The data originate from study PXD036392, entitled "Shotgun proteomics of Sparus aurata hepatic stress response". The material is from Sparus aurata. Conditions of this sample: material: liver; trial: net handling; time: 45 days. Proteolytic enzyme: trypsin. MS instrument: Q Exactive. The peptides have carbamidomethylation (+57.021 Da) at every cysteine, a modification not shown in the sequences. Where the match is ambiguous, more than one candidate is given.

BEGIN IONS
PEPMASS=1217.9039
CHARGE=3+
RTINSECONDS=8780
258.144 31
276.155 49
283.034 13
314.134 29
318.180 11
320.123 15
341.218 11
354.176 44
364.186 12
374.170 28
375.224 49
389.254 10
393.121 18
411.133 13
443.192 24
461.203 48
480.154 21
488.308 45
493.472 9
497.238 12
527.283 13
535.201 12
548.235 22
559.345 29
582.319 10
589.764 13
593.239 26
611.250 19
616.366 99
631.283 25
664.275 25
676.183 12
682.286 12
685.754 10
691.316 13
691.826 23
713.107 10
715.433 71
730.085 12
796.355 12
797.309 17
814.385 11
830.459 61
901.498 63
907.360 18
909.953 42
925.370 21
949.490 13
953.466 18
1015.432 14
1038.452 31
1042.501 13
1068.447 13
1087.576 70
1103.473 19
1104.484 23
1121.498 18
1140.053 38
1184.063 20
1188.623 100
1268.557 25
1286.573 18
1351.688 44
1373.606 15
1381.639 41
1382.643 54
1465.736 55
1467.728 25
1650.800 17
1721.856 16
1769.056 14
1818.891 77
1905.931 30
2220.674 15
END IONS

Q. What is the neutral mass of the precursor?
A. 3650.690 Da, which is the difference m/z − 1.00728 multiplied by 3.

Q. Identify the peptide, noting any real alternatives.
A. {"SCYSLADQLTFSPEFSPAGQNYTWADVGALVEK": "99%"}

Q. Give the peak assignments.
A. {"y2-18": 258.144, "y2": 276.155, "internal SPE": 314.134, "internal VGAL": 341.218, "internal PAGQ": 354.176, "internal YSL": 364.186, "internal PEF": 374.170, "y3": 375.224, "b3-18": 393.121, "b3": 411.133, "internal FSPE": 461.203, "b4-18": 480.154, "y4": 488.308, "y5": 559.345, "b5-18": 593.239, "b5": 611.250, "y6": 616.366, "internal PAGQNY": 631.283, "b6-18": 664.275, "b6": 682.286, "y7": 715.433, "b7": 797.309, "y8": 830.459, "y9": 901.498, "b8-18": 907.360, "y17^2": 909.953, "b8": 925.370, "y18^2": 953.466, "b9": 1038.452, "y10": 1087.576, "b10-18": 1121.498, "y21^2": 1140.053, "y11": 1188.623, "b11-18": 1268.557, "b11": 1286.573, "y12": 1351.688, "b12": 1373.606, "y13": 1465.736, "y15": 1650.800, "y16": 1721.856, "y17": 1818.891, "y18": 1905.931}

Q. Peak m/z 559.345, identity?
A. The ion observed at m/z 559.345 is y5. It represents the last 5 residues (ALVEK), charge 1+.

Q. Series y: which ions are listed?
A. y2, y3, y4, y5, y6, y7, y8, y9, y10, y11, y12, y13, y15, y16, y17, y18 and y21.